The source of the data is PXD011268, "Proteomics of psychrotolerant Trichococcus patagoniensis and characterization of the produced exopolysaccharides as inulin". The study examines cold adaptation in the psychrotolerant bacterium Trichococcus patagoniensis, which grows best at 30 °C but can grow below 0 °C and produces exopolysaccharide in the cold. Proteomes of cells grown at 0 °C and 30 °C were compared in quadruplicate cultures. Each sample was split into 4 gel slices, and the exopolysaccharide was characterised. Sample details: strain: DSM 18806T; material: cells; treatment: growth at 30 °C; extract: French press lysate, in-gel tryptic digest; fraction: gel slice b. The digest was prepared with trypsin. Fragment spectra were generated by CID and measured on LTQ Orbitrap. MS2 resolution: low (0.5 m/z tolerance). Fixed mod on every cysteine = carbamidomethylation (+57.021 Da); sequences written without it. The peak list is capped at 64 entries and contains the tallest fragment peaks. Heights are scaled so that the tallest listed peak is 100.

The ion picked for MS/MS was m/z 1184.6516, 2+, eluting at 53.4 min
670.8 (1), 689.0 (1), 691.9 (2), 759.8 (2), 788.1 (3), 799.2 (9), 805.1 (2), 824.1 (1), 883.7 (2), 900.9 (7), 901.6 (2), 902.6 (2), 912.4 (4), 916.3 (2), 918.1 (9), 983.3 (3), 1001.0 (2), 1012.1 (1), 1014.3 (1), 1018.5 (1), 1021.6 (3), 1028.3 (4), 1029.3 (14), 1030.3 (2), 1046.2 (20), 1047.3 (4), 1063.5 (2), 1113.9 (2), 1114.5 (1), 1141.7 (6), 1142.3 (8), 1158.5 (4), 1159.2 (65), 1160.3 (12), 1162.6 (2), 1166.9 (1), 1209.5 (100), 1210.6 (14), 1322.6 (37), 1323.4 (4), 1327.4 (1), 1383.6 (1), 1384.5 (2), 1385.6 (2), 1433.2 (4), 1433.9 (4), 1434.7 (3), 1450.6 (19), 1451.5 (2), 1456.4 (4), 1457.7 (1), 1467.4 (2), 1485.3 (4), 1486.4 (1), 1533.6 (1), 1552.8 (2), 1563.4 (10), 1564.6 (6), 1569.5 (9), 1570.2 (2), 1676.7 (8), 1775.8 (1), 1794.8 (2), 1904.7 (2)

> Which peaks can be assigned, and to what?
799.2	y7
912.4	y8 +L
1209.5	y11 +PAE
1322.6	y12 +I
1450.6	y13 +Q
1563.4	y14 +L
1676.7	y15 +L
691.9	b6
805.1	b7 +L
918.1	b8 +L
1046.2	b9 +Q
1159.2	b10 +I
1456.4	b13 +PAE
1569.5	b14 +L
788.1	b7-NH3
1028.3	b9-H2O
1029.3	b9-NH3
1142.3	b10-NH3
1030.3	b9-NH3 isotope
1047.3	b9 isotope
1160.3	b10 isotope
1210.6	y11 isotope
1451.5	y13 isotope
1564.6	y14 isotope

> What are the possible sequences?
YGNEEVLLQIPAELPEEIIAK
Estimated confidence: 0.90